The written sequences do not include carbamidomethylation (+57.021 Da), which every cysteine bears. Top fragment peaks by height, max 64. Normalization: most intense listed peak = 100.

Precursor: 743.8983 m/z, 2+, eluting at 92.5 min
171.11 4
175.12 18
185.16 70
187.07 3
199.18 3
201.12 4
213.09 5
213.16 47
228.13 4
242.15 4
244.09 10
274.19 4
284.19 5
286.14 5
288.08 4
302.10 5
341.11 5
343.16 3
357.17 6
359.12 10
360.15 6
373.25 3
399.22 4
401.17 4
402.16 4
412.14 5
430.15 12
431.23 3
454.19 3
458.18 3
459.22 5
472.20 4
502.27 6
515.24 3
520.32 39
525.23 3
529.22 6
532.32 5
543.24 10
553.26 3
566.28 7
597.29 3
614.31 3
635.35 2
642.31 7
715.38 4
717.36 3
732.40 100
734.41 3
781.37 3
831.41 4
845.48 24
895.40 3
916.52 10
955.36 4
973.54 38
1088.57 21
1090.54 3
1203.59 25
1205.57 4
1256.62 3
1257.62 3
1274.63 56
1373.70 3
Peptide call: IVADDGAIPDFVVR (prob. 0.99)
Mods: none; Elemental formula: C67H107N17O21; Theoretical neutral mass: 1485.7827 Da; Error: -0.5 ppm; Backbone bonds with an ion: 13 of 13; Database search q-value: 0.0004; Neutral mass: 1485.782 Da; Order taken from the database: none
Assigned peaks: 732.40 y6, 185.16 a2, 1274.63 y12, 213.16 b2, 520.32 y4, 973.54 y9, 1203.59 y11, 845.48 y7, 1088.57 y10, 175.12 y1, 359.12 internal ADDG, 244.09 internal DGA, 916.52 y8, 642.31 b7, 357.17 internal DGAI, 360.15 internal PDF, 284.19 b3, 213.09 internal PD, 286.14 internal VAD, 459.22 internal PDFV, 302.10 internal ADD, 288.08 internal DDG, 401.17 internal VADD, 274.19 y2, 171.11 internal VA, 242.15 internal GAI, 399.22 b4, 373.25 y3, 1257.62 y12-H2O isotope, 187.07 internal AD, 614.31 a7, 1256.62 y12-H2O, 1373.70 y13, 553.26 b6-H2O, 635.35 y5

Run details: Digested with trypsin. Measured on Q Exactive.